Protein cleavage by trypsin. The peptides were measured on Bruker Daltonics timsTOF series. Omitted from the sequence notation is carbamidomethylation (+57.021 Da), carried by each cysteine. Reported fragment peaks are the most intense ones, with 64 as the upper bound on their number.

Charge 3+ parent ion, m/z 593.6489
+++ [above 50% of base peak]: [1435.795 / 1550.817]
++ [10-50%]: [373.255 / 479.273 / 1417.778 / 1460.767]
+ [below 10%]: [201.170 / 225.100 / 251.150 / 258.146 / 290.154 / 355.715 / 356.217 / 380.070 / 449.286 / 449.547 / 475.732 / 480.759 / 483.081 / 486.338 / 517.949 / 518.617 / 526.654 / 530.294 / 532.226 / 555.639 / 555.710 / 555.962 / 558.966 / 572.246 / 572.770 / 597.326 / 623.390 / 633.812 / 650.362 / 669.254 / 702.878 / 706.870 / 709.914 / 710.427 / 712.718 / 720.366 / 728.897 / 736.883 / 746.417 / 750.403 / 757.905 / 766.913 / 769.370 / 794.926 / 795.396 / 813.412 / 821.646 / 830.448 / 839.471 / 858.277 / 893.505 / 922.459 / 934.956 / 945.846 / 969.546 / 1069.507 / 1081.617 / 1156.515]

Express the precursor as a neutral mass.
1777.925 Da, the result of (m/z minus 1.00728) times 3.

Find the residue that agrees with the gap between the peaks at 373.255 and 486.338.
Taking the difference yields 113.083, in agreement with leucine or isoleucine (L/I), residue mass 113.084.

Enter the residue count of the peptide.
Its length is 15 residues.

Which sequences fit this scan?
DIDPTRLEESHIVVR
Chance of being right: 99%

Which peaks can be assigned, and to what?
251.150	int. HI
355.715	y6 2+
373.255	y3
449.286	int. HIVV
479.273	y12 3+
486.338	y4
623.390	y5
710.427	y6
766.913	y13-H2O 2+
839.471	y7
922.459	b8-H2O
1069.507	b9
1081.617	y9
1417.778	y12-H2O
1435.795	y12
1550.817	y13